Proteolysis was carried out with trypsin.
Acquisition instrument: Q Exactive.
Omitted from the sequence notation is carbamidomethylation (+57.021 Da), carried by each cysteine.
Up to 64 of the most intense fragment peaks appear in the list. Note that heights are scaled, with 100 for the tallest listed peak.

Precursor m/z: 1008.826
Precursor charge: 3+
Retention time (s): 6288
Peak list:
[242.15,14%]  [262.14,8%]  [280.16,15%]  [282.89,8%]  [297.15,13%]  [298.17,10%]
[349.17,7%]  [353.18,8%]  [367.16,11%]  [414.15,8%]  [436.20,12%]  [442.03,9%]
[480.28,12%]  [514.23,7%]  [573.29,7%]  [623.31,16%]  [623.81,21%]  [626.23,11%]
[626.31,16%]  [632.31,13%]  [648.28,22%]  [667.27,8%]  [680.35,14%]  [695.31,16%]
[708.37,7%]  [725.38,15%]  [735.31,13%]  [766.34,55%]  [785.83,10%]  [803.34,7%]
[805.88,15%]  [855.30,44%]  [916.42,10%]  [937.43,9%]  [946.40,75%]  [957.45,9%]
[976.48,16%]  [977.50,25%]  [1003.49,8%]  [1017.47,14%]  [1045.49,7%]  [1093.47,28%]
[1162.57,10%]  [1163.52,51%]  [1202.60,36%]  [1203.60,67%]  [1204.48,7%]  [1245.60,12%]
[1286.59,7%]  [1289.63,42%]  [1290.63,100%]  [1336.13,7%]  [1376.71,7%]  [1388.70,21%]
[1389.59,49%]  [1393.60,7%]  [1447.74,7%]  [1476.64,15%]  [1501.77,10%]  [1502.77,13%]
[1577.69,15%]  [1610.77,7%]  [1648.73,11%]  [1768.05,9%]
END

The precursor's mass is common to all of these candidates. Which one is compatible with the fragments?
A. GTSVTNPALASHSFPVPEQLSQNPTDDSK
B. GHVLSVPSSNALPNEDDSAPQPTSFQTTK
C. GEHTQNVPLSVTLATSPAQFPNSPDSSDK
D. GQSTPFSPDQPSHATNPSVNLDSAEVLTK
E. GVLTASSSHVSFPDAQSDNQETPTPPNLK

Pick C, GEHTQNVPLSVTLATSPAQFPNSPDSSDK.

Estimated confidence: 99%
Fragment ions: 946.40 is y9, 766.34 is b7, 1093.47 is y10, 648.28 is y6, 623.81 is b12-H2O^2+i, 976.48 is b9, 623.31 is b12-H2O^2, 695.31 is y13^2, 1476.64 is y14, 280.16 is internal PLS-H2O, 1577.69 is y15, 632.31 is b12^2, 297.15 is internal PAQ, 735.31 is y7, 1245.60 is b12-H2O, 436.20 is y4, 1648.73 is y16, 298.17 is internal PLS, 1162.57 is b11, 262.14 is y2, 667.27 is b6, 349.17 is y3, 1045.49 is b10-H2O, 1376.71 is b13, 1447.74 is b14
Another precursor seems to contribute: GPTEQLVSPEPEVYAIER (2+, m/z 1007.51): 626.31 is b6, 725.38 is b7, 1202.60 is y10, 1289.63 is y11, 1388.70 is y12, 1501.77 is y13